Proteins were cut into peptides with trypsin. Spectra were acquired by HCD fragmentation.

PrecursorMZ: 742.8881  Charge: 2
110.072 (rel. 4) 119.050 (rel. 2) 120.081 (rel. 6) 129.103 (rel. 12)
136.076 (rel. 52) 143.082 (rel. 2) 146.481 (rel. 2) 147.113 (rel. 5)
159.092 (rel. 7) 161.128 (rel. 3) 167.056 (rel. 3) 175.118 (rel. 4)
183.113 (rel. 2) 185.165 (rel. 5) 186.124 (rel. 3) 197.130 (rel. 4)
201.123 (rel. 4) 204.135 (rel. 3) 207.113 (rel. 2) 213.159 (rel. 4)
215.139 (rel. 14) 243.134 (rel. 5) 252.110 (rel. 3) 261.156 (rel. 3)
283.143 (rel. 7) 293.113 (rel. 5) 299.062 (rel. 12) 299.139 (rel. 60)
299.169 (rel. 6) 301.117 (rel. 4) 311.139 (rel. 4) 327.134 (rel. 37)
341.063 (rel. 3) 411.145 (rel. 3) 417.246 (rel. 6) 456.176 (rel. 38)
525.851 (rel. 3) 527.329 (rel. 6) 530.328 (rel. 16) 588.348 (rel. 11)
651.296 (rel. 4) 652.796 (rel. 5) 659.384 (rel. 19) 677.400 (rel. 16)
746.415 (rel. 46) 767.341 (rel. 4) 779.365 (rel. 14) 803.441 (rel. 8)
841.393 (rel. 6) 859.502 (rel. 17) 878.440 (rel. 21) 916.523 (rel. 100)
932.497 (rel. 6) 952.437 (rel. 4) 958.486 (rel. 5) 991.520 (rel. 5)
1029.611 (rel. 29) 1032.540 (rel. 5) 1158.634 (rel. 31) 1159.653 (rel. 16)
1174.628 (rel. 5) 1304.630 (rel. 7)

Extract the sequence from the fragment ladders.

With m/z 742.8881 and charge 2+, the precursor has a neutral mass of 1483.762 Da.

From a start of water plus a proton (19.018), the y ions read from the C-terminal end:
y1 175.118: +156.100 = R
y 588.348: +413.230 = a stretch of undetermined residues
y 659.384: +71.036 = A
y 746.415: +87.031 = S
y 859.502: +113.087 = L/I
y 916.523: +57.021 = G
y 1029.611: +113.088 = L/I
Final y -> MH+: 455.16 = a stretch of undetermined residues

The b-ion series, read from the N-terminus, with a start of 1.007 (one proton):
b2 327.134: +326.127 = perhaps Y + Y
b3 456.176: +129.042 = E

Sequence with mass gaps: [gap 326.127]ELGLSA[gap 413.230]R. L stands for leucine or isoleucine, which have the same mass.

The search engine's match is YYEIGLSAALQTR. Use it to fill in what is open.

YY weighs 326.127, for the gap of 326.127.
ALQT weighs 413.227, for the gap of 413.230.
Calculated mass 1483.767 Da; observed 1483.762 Da.

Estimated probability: 99%
Explained peaks:
136.076  Imm-Y
143.082  internal-AA
175.118  y1
183.113  internal-LS-H2O
201.123  internal-LS
215.139  internal-EI-CO
243.134  internal-EI
293.113  internal-YE
299.139  a2
327.134  b2
456.176  b3
588.348  y5
659.384  y6
746.415  y7
859.502  y8
916.523  y9
1029.611  y10